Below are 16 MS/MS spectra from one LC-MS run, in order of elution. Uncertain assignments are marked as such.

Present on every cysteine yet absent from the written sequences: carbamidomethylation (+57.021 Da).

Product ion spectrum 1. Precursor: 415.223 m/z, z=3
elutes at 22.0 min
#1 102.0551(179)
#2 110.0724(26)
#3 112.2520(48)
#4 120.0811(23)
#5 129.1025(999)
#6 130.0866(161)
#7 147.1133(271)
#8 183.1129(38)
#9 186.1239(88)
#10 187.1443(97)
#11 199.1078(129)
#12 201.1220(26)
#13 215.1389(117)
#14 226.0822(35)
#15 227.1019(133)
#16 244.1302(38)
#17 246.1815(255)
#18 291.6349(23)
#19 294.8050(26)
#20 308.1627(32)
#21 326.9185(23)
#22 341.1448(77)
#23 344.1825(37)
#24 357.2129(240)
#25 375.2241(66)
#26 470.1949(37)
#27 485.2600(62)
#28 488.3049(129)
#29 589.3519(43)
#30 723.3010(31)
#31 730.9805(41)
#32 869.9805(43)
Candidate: GKPENETIEVK [near certain, 98%]
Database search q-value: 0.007
Protein match: Adenylate/guanylate cyclase catalytic (TPE_0017, S5ZR62)
Precursor neutral mass: 1242.647 Da
Matched peaks: 129.10 (y1-H2O) | 147.11 (y1) | 246.18 (y2) | 357.21 (y3-H2O) | 102.06 (immonium E) | 130.09 (y1-NH3) | 488.30 (y4) | 186.12 (b2) | 341.14 (internal PEN) | 375.22 (y3) | 589.35 (y5) | 344.18 (internal ETI)

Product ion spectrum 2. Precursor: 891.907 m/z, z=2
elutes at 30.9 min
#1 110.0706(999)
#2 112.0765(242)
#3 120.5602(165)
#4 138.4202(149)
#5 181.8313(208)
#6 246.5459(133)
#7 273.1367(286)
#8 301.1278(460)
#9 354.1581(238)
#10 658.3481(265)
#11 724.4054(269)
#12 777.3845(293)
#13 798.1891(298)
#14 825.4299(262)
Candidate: unassigned
Precursor neutral mass: 1781.799 Da

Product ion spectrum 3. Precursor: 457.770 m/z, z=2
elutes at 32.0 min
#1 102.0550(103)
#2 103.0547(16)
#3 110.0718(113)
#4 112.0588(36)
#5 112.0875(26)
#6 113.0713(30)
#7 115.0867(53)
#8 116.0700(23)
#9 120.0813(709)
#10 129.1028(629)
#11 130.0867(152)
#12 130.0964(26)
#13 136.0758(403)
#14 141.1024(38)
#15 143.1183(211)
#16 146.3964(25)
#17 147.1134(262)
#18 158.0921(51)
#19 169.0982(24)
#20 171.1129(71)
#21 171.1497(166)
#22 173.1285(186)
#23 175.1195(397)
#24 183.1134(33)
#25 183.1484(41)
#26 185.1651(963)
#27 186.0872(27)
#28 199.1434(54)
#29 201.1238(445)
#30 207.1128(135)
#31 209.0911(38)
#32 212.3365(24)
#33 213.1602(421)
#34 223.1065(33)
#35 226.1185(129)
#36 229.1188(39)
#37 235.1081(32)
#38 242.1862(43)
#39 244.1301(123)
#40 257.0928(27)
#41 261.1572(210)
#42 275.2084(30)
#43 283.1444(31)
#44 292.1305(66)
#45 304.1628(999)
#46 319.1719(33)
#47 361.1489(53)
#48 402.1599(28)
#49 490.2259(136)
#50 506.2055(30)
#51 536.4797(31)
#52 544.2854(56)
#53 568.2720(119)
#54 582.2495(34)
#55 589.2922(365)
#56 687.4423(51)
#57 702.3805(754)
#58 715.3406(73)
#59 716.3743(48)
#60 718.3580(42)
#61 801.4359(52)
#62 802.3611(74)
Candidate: LVIVADER [very likely, 95%]
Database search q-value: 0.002
Protein match: Ribose-5-phosphate isomerase A (rpiA, S6A8V6)
Precursor neutral mass: 913.525 Da
Matched peaks: 304.16 (y2) | 185.17 (a2) | 702.38 (y6) | 213.16 (b2) | 175.12 (y1) | 589.29 (y5) | 143.12 (internal VA-CO) | 490.23 (y4) | 102.06 (immonium E) | 171.11 (internal VA) | 158.09 (y1-NH3) | 402.16 (y3-NH3) | 112.09 (immonium R-NH3)

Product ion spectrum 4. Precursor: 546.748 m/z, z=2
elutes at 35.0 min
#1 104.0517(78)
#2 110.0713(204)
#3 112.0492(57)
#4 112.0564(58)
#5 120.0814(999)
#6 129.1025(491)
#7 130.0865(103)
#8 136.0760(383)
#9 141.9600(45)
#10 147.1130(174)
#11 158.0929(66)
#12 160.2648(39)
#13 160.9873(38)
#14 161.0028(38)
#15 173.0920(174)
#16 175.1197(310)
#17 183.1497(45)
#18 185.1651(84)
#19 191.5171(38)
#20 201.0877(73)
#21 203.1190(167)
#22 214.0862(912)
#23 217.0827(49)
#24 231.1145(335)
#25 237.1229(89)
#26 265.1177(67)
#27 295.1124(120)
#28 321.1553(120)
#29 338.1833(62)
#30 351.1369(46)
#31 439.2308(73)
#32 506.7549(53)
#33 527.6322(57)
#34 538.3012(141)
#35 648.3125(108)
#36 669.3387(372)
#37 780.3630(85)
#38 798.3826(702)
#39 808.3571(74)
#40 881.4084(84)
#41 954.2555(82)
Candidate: no peptide assigned
Precursor neutral mass: 1091.481 Da

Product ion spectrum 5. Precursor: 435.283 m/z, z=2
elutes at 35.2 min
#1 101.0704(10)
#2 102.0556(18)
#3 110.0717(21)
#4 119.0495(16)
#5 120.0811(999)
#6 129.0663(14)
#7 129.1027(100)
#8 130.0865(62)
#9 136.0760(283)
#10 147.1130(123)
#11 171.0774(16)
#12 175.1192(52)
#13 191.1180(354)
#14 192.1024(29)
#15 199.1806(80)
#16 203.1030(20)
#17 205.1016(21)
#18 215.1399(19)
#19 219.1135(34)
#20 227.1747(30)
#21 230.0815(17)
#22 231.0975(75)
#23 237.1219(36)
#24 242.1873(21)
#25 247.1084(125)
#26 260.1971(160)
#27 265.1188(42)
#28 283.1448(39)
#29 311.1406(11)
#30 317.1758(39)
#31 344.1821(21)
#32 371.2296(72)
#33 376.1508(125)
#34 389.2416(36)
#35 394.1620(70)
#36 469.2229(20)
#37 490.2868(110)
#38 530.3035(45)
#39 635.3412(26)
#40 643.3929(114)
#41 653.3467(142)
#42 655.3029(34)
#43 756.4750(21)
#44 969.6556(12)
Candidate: IIILQNR [toss-up, 60%]
Precursor neutral mass: 868.551 Da
Matched peaks: 643.39 (y5) | 199.18 (a2) | 175.12 (y1) | 530.30 (y4) | 227.17 (b2) | 756.48 (y6) | 101.07 (immonium Q)

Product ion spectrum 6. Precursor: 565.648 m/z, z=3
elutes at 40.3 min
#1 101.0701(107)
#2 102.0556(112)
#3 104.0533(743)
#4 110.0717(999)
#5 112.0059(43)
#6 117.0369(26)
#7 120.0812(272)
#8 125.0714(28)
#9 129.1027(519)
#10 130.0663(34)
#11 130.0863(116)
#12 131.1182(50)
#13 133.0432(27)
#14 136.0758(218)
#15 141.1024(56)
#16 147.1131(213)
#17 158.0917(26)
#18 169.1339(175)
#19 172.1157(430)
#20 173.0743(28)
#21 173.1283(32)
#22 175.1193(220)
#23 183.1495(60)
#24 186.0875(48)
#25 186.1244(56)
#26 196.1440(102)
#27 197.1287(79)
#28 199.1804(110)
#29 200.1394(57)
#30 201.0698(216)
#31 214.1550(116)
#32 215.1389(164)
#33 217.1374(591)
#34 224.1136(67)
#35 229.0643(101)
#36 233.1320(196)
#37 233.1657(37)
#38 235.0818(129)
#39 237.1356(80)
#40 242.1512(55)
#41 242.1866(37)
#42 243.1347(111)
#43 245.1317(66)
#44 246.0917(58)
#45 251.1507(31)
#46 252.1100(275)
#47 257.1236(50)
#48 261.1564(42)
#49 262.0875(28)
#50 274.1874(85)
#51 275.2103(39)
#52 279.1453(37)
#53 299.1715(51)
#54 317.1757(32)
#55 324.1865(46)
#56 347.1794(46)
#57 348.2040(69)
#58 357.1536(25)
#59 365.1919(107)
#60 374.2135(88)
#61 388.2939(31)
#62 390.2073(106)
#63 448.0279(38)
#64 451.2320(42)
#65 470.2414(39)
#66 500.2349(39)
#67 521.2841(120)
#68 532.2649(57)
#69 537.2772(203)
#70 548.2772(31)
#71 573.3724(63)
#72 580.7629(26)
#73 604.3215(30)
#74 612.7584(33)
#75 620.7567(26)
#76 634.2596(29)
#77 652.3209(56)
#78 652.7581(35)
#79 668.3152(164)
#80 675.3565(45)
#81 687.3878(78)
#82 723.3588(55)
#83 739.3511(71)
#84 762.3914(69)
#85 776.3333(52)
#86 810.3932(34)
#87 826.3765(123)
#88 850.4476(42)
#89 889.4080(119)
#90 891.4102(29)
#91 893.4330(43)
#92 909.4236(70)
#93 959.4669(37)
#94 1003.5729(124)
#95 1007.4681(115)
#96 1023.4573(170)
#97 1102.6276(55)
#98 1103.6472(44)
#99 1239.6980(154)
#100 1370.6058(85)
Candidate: MNPIHVTSEIGQLKK [very likely, 90%]
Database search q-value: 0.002
Protein match: Arginine deiminase (arcA, S6A2A1)
Precursor neutral mass: 1693.922 Da
Matched peaks: 110.07 (immonium H) | 104.05 (immonium M) | 129.10 (y1-H2O) | 147.11 (y1) | 1239.70 (y11) | 1003.57 (y9) | 130.09 (y1-NH3) | 102.06 (immonium E) | 101.07 (immonium Q) | 229.06 (b2-NH3) | 348.20 (internal PIH) | 573.37 (y5) | 246.09 (b2) | 1102.63 (y10) | 299.17 (internal IGQ) | 275.21 (y2) | 388.29 (y3)
Probable second peptide in the scan: MIINHNM[Oxidation]SAM[Oxidation]FAQR, 3+, precursor 565.93. Ions: 175.12 (y1) | 245.13 (b2) | 374.21 (y3) | 521.28 (y4) | 668.32 (y5) | 723.36 (b6)

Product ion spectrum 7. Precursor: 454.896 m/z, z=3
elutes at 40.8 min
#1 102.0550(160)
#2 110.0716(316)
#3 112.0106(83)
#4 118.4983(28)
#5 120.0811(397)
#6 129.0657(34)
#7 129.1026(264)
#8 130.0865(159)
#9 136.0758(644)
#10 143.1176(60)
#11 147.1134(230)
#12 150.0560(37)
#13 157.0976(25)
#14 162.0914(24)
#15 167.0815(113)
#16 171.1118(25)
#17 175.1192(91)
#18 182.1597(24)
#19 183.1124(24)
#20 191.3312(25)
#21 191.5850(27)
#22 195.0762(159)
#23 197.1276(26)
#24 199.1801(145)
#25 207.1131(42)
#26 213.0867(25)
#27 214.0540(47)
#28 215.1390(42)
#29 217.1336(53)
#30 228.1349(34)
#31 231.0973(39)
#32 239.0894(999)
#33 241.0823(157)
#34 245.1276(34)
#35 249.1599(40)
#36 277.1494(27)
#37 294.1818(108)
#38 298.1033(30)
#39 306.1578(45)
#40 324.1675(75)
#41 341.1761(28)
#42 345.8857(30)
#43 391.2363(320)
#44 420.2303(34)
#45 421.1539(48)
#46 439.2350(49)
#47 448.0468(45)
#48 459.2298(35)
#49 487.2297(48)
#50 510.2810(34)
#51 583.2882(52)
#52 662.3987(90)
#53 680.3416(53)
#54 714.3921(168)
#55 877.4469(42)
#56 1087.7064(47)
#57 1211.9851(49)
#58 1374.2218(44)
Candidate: EEGGLYSVHPFK [very likely, 85%]
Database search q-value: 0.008
Protein match: Zinc metalloprotease (TPE_2150, S6A8Y2)
Precursor neutral mass: 1361.666 Da
Matched peaks: 136.08 (immonium Y) | 120.08 (immonium F) | 391.24 (y3) | 110.07 (immonium H) | 129.10 (y1-H2O) | 147.11 (y1) | 714.39 (y6) | 102.06 (a1) | 130.09 (y1-NH3) | 241.08 (b2-H2O) | 294.18 (y2) | 324.17 (internal SVH) | 143.12 (internal GL-CO) | 217.13 (internal PF-CO) | 439.24 (y7++) | 487.23 (internal YSVH) | 306.16 (internal SVH-H2O) | 877.45 (y7) | 231.10 (a2) | 245.13 (internal PF) | 228.13 (internal GGL) | 510.28 (y4-H2O) | 298.10 (b3-H2O) | 277.15 (y2-NH3) | 171.11 (internal GL)

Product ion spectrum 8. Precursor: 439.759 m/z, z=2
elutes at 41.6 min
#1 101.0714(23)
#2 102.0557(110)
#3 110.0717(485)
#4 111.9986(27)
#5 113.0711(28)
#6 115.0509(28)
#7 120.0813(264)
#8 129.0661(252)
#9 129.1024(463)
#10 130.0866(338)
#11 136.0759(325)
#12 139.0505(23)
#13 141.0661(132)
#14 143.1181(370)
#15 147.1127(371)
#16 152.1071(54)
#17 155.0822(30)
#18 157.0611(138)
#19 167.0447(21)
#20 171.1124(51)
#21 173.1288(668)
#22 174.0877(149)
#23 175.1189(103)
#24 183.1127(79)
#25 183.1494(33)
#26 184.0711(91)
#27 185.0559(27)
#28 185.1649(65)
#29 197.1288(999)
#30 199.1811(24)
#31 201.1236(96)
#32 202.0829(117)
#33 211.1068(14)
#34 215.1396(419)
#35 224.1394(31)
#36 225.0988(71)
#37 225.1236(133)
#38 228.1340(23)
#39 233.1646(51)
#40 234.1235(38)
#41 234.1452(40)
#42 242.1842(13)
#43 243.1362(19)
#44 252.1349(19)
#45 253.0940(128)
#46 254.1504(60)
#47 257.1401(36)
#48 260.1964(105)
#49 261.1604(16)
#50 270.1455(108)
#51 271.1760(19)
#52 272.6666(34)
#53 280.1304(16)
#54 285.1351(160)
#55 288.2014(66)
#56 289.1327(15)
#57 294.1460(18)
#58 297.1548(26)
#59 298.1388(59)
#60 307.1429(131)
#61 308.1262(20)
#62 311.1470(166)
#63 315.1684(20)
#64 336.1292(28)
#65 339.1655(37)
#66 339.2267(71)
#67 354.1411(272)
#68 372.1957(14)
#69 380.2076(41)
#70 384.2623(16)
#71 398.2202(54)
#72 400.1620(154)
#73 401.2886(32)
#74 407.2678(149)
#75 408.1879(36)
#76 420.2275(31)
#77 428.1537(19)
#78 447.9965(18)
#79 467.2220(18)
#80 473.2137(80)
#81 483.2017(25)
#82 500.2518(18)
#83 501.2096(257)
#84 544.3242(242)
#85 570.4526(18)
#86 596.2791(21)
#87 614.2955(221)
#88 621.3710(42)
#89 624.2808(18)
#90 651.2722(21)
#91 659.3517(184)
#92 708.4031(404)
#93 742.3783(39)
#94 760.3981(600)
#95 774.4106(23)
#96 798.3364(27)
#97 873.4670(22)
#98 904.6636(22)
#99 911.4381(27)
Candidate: GISGYLLR [very likely, 85%]
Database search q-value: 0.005
Protein match: Patatin (TPE_2319, S6A1M4)
Precursor neutral mass: 877.503 Da
Matched peaks: 708.40 (y6) | 143.12 (a2) | 136.08 (immonium Y) | 175.12 (y1) | 288.20 (y2) | 171.11 (b2) | 621.37 (y5) | 401.29 (y3) | 297.15 (b4-H2O) | 315.17 (b4) | 271.18 (y2-NH3) | 384.26 (y3-NH3)
Probable second peptide in the scan: ELNSLTDHFIK, 3+, precursor 439.57. Ions: 147.11 (y1) | 260.20 (y2) | 407.27 (y3) | 544.32 (y4) | 659.35 (y5) | 760.40 (y6)

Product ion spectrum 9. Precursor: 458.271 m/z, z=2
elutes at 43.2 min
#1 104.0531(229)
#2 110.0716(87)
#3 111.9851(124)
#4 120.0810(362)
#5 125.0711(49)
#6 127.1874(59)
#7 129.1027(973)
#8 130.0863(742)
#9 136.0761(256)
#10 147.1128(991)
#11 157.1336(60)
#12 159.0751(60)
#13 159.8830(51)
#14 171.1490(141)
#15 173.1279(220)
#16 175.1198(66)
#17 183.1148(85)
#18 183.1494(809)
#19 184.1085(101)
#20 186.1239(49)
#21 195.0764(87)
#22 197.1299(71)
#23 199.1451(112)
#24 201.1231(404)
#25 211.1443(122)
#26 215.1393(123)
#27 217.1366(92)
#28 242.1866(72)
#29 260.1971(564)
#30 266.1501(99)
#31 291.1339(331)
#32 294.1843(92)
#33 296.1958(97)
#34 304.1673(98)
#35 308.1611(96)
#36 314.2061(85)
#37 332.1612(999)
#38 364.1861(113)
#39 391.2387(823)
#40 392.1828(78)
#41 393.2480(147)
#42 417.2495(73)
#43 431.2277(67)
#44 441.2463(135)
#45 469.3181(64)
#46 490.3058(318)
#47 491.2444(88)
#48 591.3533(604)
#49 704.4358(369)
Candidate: NPITVMLK [near certain, 98%]
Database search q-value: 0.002
Protein match: Sodium/dicarboxylate symporter (TPE_0759, S5ZT12)
Precursor neutral mass: 914.527 Da
Matched peaks: 332.16 (internal TVM) | 147.11 (y1) | 129.10 (y1-H2O) | 391.24 (y3) | 183.15 (internal PI-CO) | 130.09 (y1-NH3) | 591.35 (y5) | 260.20 (y2) | 201.12 (internal TV) | 704.44 (y6) | 490.31 (y4) | 104.05 (immonium M) | 173.13 (internal TV-CO) | 215.14 (internal IT) | 211.14 (internal PI) | 184.11 (a2) | 296.20 (internal ITV-H2O) | 308.16 (b3-NH3) | 195.08 (b2-NH3) | 314.21 (internal ITV) | 183.11 (internal TV-H2O) | 242.19 (y2-H2O) | 197.13 (internal IT-H2O)

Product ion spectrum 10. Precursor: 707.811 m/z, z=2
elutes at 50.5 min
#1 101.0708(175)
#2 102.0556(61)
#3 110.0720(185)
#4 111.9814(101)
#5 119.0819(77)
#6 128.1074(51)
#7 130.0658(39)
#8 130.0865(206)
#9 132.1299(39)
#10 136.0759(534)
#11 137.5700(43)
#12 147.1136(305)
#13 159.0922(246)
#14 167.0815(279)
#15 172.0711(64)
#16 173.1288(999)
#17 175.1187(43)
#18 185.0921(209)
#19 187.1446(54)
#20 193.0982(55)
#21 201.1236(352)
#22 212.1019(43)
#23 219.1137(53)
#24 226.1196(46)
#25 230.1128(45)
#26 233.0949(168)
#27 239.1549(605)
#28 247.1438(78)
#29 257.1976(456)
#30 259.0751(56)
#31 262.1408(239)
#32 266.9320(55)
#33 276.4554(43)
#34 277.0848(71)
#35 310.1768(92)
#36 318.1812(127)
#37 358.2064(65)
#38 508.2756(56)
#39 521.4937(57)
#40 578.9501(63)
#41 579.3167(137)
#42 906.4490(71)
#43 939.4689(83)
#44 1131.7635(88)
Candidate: unidentified
Precursor neutral mass: 1413.607 Da

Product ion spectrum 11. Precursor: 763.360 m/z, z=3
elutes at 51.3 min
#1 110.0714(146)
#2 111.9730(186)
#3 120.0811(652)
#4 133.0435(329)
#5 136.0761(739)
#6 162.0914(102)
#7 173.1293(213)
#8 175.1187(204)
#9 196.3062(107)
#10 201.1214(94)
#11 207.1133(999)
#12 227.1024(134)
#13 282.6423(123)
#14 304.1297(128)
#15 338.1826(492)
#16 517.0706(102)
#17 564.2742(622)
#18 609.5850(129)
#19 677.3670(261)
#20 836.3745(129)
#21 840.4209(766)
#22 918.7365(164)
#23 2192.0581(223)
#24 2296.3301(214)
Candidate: SFCASLAHESSASLYLPEYR [very likely, 90%]
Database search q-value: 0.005
Protein match: Acetyl hydrolase (TPE_2323, S5ZQ75)
Precursor neutral mass: 2287.058 Da
Matched peaks: 207.11 (a2) | 840.42 (y6) | 136.08 (immonium Y) | 120.08 (immonium F) | 564.27 (y4) | 338.18 (y2) | 133.04 (immonium C(cam)) | 677.37 (y5) | 173.13 (internal SL-CO) | 175.12 (y1) | 110.07 (immonium H) | 227.10 (internal PE) | 282.64 (y4++) | 201.12 (internal SL)

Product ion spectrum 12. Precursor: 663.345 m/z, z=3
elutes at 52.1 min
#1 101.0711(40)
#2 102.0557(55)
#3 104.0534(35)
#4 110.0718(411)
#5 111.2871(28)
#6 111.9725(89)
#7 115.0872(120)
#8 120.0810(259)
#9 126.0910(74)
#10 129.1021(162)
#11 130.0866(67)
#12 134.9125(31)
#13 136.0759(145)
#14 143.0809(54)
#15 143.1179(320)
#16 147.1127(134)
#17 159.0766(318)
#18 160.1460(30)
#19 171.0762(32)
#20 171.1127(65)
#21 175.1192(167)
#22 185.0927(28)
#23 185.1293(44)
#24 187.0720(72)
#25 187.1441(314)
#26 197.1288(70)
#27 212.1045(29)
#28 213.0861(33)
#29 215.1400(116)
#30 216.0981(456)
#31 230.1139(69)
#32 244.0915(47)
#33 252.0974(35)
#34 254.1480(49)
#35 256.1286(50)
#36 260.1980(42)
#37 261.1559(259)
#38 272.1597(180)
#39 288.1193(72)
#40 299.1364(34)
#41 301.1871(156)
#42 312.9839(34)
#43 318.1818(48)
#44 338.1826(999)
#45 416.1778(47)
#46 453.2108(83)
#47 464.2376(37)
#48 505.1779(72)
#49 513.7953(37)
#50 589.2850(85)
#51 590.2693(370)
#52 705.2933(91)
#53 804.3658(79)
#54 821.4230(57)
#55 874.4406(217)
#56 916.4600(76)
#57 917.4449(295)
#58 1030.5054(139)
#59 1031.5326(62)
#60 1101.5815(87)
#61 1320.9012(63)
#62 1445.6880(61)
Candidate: unknown
Precursor neutral mass: 1987.013 Da

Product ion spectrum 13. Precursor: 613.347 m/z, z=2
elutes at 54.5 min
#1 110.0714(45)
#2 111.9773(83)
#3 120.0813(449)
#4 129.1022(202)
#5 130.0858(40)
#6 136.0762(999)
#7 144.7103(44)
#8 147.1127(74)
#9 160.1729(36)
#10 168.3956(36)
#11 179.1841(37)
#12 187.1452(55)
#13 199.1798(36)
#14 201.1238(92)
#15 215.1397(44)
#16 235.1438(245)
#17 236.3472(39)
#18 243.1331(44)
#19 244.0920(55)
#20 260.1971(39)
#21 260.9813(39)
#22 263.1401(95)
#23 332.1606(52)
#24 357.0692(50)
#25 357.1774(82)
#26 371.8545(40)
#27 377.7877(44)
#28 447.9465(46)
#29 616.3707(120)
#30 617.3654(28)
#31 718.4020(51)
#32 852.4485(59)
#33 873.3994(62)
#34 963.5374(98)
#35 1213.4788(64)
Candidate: VYSFIGGEILK [likely, 70%]
Precursor neutral mass: 1224.679 Da
Matched peaks: 136.08 (immonium Y) | 120.08 (immonium F) | 235.14 (a2) | 129.10 (y1-H2O) | 616.37 (y6) | 963.54 (y9) | 263.14 (b2) | 357.18 (internal IGGE) | 147.11 (y1) | 244.09 (internal GGE) | 332.16 (b3-H2O) | 243.13 (internal EI) | 215.14 (internal EI-CO) | 130.09 (y1-NH3) | 260.20 (y2)

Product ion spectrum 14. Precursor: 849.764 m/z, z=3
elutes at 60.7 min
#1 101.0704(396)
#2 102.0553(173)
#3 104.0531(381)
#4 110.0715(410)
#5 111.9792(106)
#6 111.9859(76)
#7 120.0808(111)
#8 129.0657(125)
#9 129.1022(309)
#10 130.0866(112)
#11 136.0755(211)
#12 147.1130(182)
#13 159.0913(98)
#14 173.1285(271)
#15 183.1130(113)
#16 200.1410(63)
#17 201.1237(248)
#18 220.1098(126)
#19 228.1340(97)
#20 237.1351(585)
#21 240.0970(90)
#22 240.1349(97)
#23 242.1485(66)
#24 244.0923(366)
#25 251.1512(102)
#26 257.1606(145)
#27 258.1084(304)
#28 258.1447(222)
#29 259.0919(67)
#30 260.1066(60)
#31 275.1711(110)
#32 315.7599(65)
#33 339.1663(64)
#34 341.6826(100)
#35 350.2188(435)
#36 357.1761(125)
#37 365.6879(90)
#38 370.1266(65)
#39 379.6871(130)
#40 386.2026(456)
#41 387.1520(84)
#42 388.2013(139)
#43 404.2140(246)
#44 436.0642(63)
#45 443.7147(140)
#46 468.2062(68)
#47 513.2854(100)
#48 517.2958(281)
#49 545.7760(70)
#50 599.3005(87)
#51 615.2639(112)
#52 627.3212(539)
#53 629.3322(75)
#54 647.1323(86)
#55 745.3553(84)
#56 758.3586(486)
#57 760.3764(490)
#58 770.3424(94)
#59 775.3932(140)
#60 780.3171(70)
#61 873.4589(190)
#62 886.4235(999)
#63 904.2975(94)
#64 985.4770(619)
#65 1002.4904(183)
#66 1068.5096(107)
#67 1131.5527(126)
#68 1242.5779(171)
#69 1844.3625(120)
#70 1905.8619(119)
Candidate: no peptide assigned
Precursor neutral mass: 2546.270 Da
Part of the spectrum fits: VHLYNMQVTSLQEELNEIEQK, 3+, precursor 849.09. Ions: 147.11 (y1) | 237.14 (b2) | 275.17 (y2) | 350.22 (b3) | 404.21 (y3) | 513.29 (b4) | 517.30 (y4) | 627.32 (b5) | 886.42 (b7) | 1131.55 (y9)

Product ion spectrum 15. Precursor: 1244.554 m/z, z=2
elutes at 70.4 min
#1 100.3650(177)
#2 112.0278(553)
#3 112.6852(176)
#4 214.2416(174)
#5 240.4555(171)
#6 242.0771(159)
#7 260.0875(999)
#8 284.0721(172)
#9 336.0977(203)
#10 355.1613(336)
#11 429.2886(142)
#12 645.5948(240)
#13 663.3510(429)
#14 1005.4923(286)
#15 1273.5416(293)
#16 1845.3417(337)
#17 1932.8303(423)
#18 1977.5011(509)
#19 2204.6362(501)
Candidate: DGSILMENNAMFCGDGISGWSVK [toss-up, 60%]
Precursor neutral mass: 2487.093 Da
Matched peaks: 260.09 (b3) | 663.35 (y6) | 355.16 (b4-H2O) | 1005.49 (y10) | 242.08 (b3-H2O)

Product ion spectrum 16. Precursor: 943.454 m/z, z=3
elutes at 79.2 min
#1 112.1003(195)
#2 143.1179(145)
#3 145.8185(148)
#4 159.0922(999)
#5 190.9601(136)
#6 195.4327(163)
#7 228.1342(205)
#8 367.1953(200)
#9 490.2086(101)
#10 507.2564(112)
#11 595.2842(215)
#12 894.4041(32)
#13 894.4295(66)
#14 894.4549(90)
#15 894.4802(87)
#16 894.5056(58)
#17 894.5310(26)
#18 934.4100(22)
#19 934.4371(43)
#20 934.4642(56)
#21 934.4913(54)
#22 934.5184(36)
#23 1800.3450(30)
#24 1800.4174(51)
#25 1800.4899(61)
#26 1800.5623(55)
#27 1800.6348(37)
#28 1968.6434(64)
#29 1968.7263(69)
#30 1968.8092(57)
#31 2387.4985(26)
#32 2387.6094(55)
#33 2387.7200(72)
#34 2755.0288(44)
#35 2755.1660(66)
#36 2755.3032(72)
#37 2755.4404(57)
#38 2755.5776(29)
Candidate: VAWEMGGVMEQISLSNMASVINNYGK [toss-up, 60%]
Precursor neutral mass: 2827.340 Da
Matched peaks: 159.09 (immonium W) | 595.28 (y5) | 228.13 (internal IN) | 367.20 (y3) | 143.12 (a2) | 894.48 (y8) | 934.46 (y17++)

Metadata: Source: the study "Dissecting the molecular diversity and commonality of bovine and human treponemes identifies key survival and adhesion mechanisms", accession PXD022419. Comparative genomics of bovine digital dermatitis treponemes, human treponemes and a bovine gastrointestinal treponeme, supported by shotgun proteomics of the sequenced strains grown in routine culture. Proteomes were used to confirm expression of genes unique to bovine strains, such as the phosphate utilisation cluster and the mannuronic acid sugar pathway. The sample: organism: Treponema pedis; material: cell pellet. Protein cleavage by trypsin. MS instrument: Q Exactive.